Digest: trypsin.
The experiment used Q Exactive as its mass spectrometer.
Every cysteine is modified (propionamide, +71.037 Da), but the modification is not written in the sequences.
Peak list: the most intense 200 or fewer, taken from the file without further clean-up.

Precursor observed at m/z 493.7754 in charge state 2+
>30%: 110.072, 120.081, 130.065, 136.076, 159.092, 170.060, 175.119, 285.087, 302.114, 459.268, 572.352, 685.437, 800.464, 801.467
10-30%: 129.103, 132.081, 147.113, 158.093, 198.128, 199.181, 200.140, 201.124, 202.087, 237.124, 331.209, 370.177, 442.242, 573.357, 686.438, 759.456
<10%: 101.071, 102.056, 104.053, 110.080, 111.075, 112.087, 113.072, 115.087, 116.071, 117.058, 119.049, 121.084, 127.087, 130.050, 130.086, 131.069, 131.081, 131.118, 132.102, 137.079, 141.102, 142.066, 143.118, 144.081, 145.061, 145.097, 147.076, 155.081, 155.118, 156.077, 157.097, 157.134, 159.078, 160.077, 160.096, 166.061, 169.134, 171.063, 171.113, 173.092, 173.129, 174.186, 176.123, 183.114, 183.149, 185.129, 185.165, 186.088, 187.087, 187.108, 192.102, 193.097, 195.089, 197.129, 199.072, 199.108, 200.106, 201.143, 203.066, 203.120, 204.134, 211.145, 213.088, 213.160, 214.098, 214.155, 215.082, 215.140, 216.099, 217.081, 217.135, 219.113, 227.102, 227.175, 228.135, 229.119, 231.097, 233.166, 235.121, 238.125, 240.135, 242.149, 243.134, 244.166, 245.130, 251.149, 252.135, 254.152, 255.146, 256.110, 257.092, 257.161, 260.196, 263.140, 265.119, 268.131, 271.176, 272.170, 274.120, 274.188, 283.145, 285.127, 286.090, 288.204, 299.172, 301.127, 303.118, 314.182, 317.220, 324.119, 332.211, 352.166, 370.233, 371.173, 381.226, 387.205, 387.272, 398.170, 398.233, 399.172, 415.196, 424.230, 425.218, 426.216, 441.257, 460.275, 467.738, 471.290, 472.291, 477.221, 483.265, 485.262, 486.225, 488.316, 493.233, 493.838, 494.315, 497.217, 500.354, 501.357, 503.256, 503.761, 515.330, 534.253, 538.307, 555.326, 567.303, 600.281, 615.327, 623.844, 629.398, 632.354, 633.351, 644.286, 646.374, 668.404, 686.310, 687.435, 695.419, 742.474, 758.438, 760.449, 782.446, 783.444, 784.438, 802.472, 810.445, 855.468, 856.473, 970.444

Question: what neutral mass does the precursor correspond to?
Computed: 985.536 Da. Method: (m/z − 1.00728) × 2.

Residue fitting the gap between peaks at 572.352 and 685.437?
Gap: 113.085 | Match: leucine or isoleucine (L/I) | Residue mass: 113.084

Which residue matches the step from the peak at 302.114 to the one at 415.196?
Gap of 113.082 observed, consistent with residue mass 113.084 for leucine or isoleucine (L/I).

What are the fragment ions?
159.092	imm(W)
800.464	y7
572.352	y5
685.437	y6
459.268	y4
302.114	b2
175.119	y1
801.467	y7 isotope
331.209	y3
686.438	y6 isotope
573.357	y5 isotope
442.242	y4-NH3
129.103	internal GV-CO
201.124	internal DI-CO
199.181	internal II-CO
158.093	y1-NH3
274.120	a2
101.071	imm(Q)
460.275	y4 isotope
160.096	imm(W) isotope
242.149	internal IQ
314.182	y3-NH3
415.196	b3
303.118	b2 isotope
485.262	prec-NH3 2+
229.119	internal DI
441.257	y4-H2O
257.161	y2-NH3
274.188	y2
555.326	y5-NH3
299.172	internal IQG
802.472	y7 2nd isotope
157.097	internal GV
112.087	imm(R-NH3)
227.175	internal II
332.211	y3 isotope
783.444	y7-NH3
176.123	y1 isotope
687.435	y6 2nd isotope
186.088	internal QG
782.446	y7-H2O
387.205	a3
214.155	internal IQ-CO
668.404	y6-NH3

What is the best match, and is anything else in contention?
WDIIQGVR, confident, 99%

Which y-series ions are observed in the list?
y1, y2, y3, y4, y5, y6 and y7.

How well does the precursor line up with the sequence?
Taking 493.7745 as the calculated m/z, the error equals +1.8 ppm.

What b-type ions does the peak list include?
b2 and b3.

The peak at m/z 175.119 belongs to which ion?
That peak, m/z 175.119, is y1: the last residue (R), charge 1+.